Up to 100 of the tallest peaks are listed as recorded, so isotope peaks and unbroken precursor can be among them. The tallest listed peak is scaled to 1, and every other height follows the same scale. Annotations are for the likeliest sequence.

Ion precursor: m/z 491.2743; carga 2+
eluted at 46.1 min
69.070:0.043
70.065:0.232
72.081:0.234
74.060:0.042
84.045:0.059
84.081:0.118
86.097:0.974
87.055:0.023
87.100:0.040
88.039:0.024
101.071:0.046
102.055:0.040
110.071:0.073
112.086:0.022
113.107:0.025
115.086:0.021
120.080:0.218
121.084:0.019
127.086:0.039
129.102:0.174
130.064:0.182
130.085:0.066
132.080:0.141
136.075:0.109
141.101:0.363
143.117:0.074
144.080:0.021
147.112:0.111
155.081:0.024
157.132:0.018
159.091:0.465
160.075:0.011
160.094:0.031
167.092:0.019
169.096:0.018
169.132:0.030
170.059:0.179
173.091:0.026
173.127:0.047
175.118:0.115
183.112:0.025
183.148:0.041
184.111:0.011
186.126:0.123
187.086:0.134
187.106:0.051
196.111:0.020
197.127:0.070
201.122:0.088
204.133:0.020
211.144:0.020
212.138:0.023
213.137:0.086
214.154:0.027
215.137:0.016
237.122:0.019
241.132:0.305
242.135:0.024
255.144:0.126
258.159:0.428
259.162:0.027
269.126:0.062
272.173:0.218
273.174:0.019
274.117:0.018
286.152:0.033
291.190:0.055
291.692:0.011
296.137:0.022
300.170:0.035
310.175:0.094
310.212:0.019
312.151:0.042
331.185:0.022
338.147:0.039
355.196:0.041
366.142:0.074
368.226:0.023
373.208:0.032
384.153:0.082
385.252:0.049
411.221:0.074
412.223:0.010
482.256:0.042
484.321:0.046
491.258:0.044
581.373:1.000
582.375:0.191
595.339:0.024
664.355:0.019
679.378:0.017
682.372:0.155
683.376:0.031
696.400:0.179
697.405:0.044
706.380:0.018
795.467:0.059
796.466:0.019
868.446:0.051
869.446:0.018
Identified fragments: 147.112 = y1; 310.175 = y2; 411.221 = y3; 482.256 = y4; 595.339 = y5; 682.372 = y6; 868.446 = y7; 300.170 = b2; 129.102 = y1-H2O; 130.085 = y1-NH3; 664.355 = y6-H2O; 272.173 = a2; 373.208 = internal SLAT; 74.060 = Imm-T; 84.081 = Imm-K-NH3; 86.097 = Imm-L/I; 136.075 = Imm-Y; 159.091 = Imm-W; 87.100 = Imm-L/I M+1; 160.094 = Imm-W M+1; 273.174 = a2 M+1; 412.223 = y3 M+1; 683.376 = y6 M+1; 869.446 = y7 M+1
Sequence: IWSLATYK
Confidence in the match: 99%
Modified residues: none
Elemental formula: C48H72N10O12
Calculated monoisotopic mass: 980.5331 Da
Mass error: +0.9 ppm
Backbone bonds with an ion: 7 of 7
Protein: GLNA, glutamine synthase (GLNA, B7G6Q6)
Stretches of unproven order: none

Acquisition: The material is from Phaeodactylum tricornutum. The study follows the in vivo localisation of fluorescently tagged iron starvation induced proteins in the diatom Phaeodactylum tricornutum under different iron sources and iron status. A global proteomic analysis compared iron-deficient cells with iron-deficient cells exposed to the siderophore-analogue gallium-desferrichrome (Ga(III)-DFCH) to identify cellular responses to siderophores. Digestion protease: trypsin. Spectra from Q Exactive Plus.